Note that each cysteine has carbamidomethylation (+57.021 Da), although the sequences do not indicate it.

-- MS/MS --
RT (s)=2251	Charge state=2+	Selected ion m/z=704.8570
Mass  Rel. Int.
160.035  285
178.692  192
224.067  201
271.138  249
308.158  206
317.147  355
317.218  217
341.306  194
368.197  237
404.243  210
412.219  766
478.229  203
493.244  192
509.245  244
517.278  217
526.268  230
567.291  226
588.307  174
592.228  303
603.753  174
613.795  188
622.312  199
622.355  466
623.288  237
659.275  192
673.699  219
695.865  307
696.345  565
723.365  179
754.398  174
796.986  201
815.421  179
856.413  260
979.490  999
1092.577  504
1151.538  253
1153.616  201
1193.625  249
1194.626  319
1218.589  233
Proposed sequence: SQTINNEAFSGIK (0.99)
Elemental formula: C60H97N17O22
Mass error: +0.0 ppm
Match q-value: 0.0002
Precursor neutral mass: 1407.699 Da
Residues the ladder does not order: S1-Q2, N5-E7, A8-F9, G11-K13
Fragment ions: 979.490 [y(9)], 412.219 [b(4)-H2O], 696.345 [parent-NH3 2+], 1092.577 [y(10)], 622.355 [y(6)], 317.147 [b(3)], 1194.626 [y(11) iso1], 695.865 [parent-H2O 2+], 1193.625 [y(11)], 526.268 [b(5)-H2O], 317.218 [y(3)], 404.243 [y(4)], 588.307 [y(11)-H2O 2+]

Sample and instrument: Organism(s): Homo sapiens. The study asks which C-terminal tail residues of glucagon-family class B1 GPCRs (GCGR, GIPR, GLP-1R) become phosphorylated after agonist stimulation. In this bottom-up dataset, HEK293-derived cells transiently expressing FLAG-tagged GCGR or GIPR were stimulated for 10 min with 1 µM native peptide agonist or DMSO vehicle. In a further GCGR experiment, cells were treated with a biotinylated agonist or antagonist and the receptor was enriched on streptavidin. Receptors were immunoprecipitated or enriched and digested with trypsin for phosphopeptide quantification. The protein sample was treated with trypsin for digestion.